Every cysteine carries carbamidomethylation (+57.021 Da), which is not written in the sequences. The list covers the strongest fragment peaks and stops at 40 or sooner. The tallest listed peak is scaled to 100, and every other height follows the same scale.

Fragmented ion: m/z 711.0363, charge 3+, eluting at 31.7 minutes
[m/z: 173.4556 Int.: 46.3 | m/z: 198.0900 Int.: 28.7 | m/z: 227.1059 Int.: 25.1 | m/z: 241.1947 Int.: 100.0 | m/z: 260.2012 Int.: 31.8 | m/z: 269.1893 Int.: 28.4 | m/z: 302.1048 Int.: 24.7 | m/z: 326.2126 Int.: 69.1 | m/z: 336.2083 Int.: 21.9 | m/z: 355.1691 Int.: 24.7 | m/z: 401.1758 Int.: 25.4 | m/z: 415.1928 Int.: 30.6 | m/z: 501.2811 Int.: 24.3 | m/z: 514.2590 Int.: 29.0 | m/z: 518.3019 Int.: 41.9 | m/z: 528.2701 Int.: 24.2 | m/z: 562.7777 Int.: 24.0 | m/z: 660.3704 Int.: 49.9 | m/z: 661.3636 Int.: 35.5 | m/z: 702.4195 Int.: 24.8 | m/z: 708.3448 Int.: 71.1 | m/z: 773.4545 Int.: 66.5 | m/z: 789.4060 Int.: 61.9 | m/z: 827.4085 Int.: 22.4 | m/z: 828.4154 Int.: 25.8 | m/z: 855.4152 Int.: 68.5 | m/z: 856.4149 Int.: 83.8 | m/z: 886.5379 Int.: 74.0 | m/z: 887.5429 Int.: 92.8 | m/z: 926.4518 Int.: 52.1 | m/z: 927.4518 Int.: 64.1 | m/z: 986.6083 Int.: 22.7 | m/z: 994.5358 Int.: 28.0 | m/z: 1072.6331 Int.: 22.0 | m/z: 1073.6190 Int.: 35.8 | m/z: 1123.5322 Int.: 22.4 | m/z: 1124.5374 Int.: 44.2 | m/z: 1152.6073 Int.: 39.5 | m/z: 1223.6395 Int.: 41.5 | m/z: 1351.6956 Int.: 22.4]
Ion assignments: 518.3019 y4, 702.4195 y6 +AI, 994.5358 y8 +YE, 1152.6073 y10 +SA, 1223.6395 y11 +A, 1351.6956 y13 +GA, 789.4060 y15++ +PE, 269.1893 b2 +(ac)-II, 326.2126 b3 +G, 241.1947 a2, 355.1691 internal-PEGA
Suggested sequence: (ac)-IIGVEPEGAASAYEAIKENK
Confidence in the match: 35%
Precursor neutral mass: 2130.087 Da

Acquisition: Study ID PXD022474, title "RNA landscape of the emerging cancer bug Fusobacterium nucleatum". Sample: Fusobacterium nucleatum subsp. nucleatum ATCC 23726. Sample conditions: strain: ATCC 23726. Protein cleavage by trypsin. Instrument used: Orbitrap Fusion. Fragmentation used: HCD.